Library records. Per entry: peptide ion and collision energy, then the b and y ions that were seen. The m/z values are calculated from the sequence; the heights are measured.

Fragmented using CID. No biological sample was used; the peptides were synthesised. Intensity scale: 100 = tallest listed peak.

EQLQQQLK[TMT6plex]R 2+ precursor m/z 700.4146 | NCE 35
258.108: 5 (b2)
371.193: 3 (b3)
387.263: 5 (y4^2)
451.293: 2 (y5^2)
499.251: 5 (b4)
515.322: 17 (y6^2)
532.377: 10 (y2)
571.864: 38 (y7^2)
613.359: 17 (b8^2)
627.310: 24 (b5)
635.893: 100 (y8^2)
645.461: 17 (y3)
755.368: 5 (b6)
773.519: 10 (y4)
901.578: 11 (y5)
1029.637: 10 (y6)
1142.721: 6 (y7)
1225.710: 22 (b8)

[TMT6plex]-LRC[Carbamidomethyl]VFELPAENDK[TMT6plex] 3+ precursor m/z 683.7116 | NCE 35
250.181: 1 (b2^2)
330.197: 3 (b3^2)
343.254: 2 (b1)
367.698: 1 (y4^2)
376.276: 45 (y1)
379.731: 3 (b4^2)
451.743: 37 (y6^2)
453.265: 10 (b5^2)
491.303: 15 (y2)
499.355: 3 (b2)
508.285: 8 (y7^2)
517.786: 88 (b6^2)
572.806: 2 (y8^2)
574.328: 100 (b7^2)
605.346: 39 (y3)
622.855: 19 (b8^2)
646.340: 2 (y9^2)
658.373: 33 (b9^2)
659.386: 7 (b3)
722.895: 37 (b10^2)
734.388: 31 (y4)
758.454: 3 (b4)
779.916: 14 (b11^2)
805.425: 28 (y5)
837.430: 58 (b12^2)
853.940: 2 (y12^2)
902.478: 81 (y6)
905.523: 6 (b5)
1015.562: 10 (y7)
1034.565: 27 (b6)
1144.605: 1 (y8)
1147.650: 45 (b7)
1315.739: 2 (b9)

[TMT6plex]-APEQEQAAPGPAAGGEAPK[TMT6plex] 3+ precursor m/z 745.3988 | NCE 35
301.207: 2 (b1)
376.276: 3 (y1)
394.229: 10 (y6^2)
473.328: 60 (y2)
513.793: 7 (y9^2)
527.303: 12 (b3)
544.366: 19 (y3)
590.830: 76 (y11^2)
626.348: 11 (y12^2)
655.361: 4 (b4)
661.867: 1 (y13^2)
673.408: 5 (y4)
725.896: 3 (y14^2)
730.430: 9 (y5)
784.404: 2 (b5)
787.451: 21 (y6)
858.488: 5 (y7)
912.462: 2 (b6)
983.500: 12 (b7)
1026.578: 5 (y9)
1054.537: 100 (b8)
1083.600: 1 (y10)
1180.652: 15 (y11)
1208.611: 3 (b10)

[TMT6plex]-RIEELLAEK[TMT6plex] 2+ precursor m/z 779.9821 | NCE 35
345.223: 6 (y4^2)
376.276: 91 (y1)
379.224: 1 (b4^2)
386.271: 33 (b1)
492.308: 2 (b6^2)
499.355: 12 (b2)
505.318: 38 (y2)
527.827: 2 (b7^2)
530.808: 2 (y7^2)
576.355: 50 (y3)
587.350: 8 (y8^2)
592.348: 12 (b8^2)
628.398: 74 (b3)
689.440: 36 (y4)
757.441: 100 (b4)
802.524: 76 (y5)
870.525: 21 (b5)
931.566: 70 (y6)
983.609: 26 (b6)
1054.646: 28 (b7)
1060.609: 17 (y7)
1173.693: 55 (y8)
1183.688: 84 (b8)

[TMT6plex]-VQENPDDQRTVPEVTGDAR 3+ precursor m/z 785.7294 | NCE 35
246.156: 15 (y2)
329.239: 2 (b1)
457.297: 1 (b2)
586.340: 5 (b3)
618.321: 3 (y6)
656.328: 12 (b9^2)
664.849: 40 (y12^2)
700.383: 5 (b4)
722.363: 17 (y13^2)
756.386: 5 (b11^2)
828.403: 2 (y15^2)
844.416: 5 (y8)
869.434: 6 (b13^2)
885.424: 5 (y16^2)
912.462: 12 (b6)
918.968: 2 (b14^2)
969.492: 1 (b15^2)
1013.975: 3 (y18^2)
1027.489: 40 (b7)
1044.532: 2 (y10)
1055.516: 100 (b17^2)
1091.035: 2 (b18^2)

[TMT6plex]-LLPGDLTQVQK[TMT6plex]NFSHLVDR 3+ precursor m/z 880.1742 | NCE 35
320.182: 5 (y5^2)
343.254: 26 (b1)
389.214: 2 (y3)
456.338: 31 (b2)
502.298: 4 (y4)
553.391: 2 (b3)
610.413: 4 (b4)
639.357: 6 (y5)
672.883: 4 (y9^2)
725.440: 40 (b5)
726.389: 18 (y6)
736.912: 7 (y10^2)
786.446: 9 (y11^2)
826.511: 13 (b11^2)
838.524: 10 (b6)
850.476: 14 (y12^2)
883.532: 3 (b12^2)
901.000: 6 (y13^2)
939.571: 6 (b7)
957.067: 9 (b13^2)
957.542: 61 (y14^2)
987.501: 9 (y8)
1000.583: 10 (b14^2)
1015.055: 5 (y15^2)
1043.566: 7 (y16^2)
1067.630: 9 (b8)
1069.112: 13 (b15^2)
1092.092: 100 (y17^2)
1125.654: 5 (b16^2)
1148.634: 33 (y18^2)
1166.698: 6 (b9)
1175.188: 6 (b17^2)
1232.702: 77 (b18^2)
1294.757: 3 (b10)
1344.759: 4 (y9)
1472.817: 4 (y10)
1571.885: 2 (y11)